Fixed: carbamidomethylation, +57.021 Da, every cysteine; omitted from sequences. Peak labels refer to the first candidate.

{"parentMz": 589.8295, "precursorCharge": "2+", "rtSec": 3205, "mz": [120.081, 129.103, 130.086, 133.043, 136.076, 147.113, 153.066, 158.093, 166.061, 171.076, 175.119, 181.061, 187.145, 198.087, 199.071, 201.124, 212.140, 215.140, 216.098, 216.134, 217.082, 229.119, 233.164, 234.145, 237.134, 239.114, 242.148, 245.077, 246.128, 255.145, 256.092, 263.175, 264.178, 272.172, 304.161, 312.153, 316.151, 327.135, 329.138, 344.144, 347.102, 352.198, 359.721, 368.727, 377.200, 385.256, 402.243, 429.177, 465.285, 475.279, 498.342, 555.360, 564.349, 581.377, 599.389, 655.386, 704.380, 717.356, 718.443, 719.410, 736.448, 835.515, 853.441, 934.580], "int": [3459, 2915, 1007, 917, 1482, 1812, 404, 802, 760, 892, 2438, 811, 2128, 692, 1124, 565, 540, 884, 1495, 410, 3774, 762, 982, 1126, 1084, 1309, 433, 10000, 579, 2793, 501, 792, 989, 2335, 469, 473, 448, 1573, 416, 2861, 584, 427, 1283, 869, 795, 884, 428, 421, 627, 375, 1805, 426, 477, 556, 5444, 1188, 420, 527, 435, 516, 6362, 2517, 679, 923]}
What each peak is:
y1 175.119
y2 272.172
y3 385.256
y4 498.342
y5 599.389
y6 736.448
y6++ 368.727
y7 835.515
y8 934.580
b2 245.077
b3 344.144
y1-NH3 158.093
y2-NH3 255.145
y5-H2O 581.377
y6-H2O 718.443
y6-H2O++ 359.721
a2 217.082
a3 316.151
TL-CO internal 187.145
EV-CO internal 201.124
TL internal 215.140
EV internal 229.119
VH internal 237.134
HT internal 239.114
HTL internal 352.198
HTLL internal 465.285
Call: DEVVHTLLPR, firm, 99%
Calculated mass: 1177.6455 Da
Mass error: -0.9 ppm
Matched intensity: 62%
Cleavages seen: 8 of 9
Observed mass: 1177.644 Da

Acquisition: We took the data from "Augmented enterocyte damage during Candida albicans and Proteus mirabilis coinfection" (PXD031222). The study's record names Candida albicans and Proteus mirabilis HI4320. Sample conditions: strain: HI4320; medium: KBM cell culture medium; treatment: none (unconditioned medium); time: 5 h. The digestion used trypsin. Data were collected on Q Exactive HF.